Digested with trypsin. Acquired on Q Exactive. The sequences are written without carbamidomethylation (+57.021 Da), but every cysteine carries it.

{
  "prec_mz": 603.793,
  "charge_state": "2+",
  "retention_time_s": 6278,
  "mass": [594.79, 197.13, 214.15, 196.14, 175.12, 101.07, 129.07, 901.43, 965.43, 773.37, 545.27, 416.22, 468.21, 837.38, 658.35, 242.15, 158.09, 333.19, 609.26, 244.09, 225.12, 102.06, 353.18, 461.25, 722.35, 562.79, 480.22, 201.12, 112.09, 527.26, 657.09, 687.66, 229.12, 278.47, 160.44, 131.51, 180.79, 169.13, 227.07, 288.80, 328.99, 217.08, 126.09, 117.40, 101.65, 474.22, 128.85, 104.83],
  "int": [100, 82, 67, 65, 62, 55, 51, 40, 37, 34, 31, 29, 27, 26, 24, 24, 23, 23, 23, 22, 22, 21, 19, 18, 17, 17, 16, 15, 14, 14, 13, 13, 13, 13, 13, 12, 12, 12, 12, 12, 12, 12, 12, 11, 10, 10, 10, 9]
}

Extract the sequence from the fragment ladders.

The precursor sits at m/z 603.793 with charge 2+, so the neutral mass is 1205.571 Da.

y ladder (C-terminus first), start = water + proton (19.018):
y1 175.12: +156.10 = R
y3 333.19: +158.07 = a gap consistent with A + S, or G + T
y4 480.22: +147.03 = M(+15.99)
y5 609.26: +129.04 = E
y6 722.35: +113.09 = L/I
y7 837.38: +115.03 = D
y8 965.43: +128.05 = Q
Beyond the last y ion, up to the whole peptide (MH+): 241.15 = a gap consistent with L/I + Q

Combined: <gap 241.15>QDLEM(+15.99)<gap 158.07>R. These steps give only the mass of each gap. Any L could be I.

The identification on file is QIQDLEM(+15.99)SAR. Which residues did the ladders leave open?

241.15 = QI (calculated 241.143)
158.07 = SA (calculated 158.069)
The peptide's calculated mass is 1205.571 Da.

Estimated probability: 99%
Ions assigned:
m/z 175.12: y1
m/z 333.19: y3
m/z 480.22: y4
m/z 609.26: y5
m/z 722.35: y6
m/z 837.38: y7
m/z 965.43: y8
m/z 242.15: b2
m/z 158.09: y1-NH3
m/z 416.22: y4-CH4SO
m/z 545.27: y5-CH4SO
m/z 658.35: y6-CH4SO
m/z 773.37: y7-CH4SO
m/z 901.43: y8-CH4SO
m/z 474.22: y8-H2O^2
m/z 225.12: b2-NH3
m/z 353.18: b3-NH3
m/z 468.21: b4-NH3
m/z 101.07: a1
m/z 214.15: a2
m/z 594.79: p-H2O^2
m/z 201.12: internal DL-CO
m/z 229.12: internal DL
m/z 244.09: internal QD
m/z 102.06: imm(E)
m/z 112.09: imm(R-NH3)